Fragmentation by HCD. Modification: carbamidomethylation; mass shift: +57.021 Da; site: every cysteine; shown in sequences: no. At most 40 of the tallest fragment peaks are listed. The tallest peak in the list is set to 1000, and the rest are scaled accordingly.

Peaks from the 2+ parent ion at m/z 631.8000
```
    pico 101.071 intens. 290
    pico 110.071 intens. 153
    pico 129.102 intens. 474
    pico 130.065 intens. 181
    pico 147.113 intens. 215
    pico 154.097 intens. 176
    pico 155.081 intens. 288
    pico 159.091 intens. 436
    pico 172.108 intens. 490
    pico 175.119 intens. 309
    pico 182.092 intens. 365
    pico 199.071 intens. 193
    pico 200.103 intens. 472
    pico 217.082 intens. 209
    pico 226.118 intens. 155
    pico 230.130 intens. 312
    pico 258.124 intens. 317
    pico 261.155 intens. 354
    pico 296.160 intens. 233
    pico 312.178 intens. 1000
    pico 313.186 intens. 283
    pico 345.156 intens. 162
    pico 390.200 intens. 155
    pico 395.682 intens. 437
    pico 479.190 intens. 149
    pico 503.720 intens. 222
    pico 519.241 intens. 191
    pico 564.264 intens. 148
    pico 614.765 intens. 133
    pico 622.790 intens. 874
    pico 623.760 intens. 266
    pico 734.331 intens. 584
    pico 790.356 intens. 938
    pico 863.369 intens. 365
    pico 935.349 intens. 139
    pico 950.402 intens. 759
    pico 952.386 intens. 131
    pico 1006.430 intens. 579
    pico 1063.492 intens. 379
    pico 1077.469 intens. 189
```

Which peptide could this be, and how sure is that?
{"QALSESQEENK": 0.99}

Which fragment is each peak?
147.113 y1
261.155 y2
390.200 y3
519.241 y4
734.331 y6
863.369 y7
950.402 y8
1063.492 y9
200.103 b2
313.186 b3
129.102 y1-H2O
182.092 b2-H2O
296.160 b3-NH3
101.071 a1
172.108 a2
622.790 precursor-H2O++
199.071 int. SE-H2O
217.082 int. SE

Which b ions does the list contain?
b2 and b3.